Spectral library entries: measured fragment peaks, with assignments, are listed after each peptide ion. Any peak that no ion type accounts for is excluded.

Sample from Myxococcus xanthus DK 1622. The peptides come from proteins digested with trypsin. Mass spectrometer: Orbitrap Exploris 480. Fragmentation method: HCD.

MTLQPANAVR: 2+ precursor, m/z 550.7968
314.183 / 7 "y6^2" | 328.168 / 16 "b3-18" | 343.201 / 4 "internal-TLQ" | 346.180 / 3 "b3" | 474.236 / 3 "b4" | 530.308 / 5 "y5" |
610.331 / 3 "y6-17" | 627.357 / 100 "y6" | 738.392 / 8 "y7-17" | 755.415 / 18 "y7" | 868.499 / 12 "y8" | 969.547 / 7 "y9"
Confidence: secure, 99%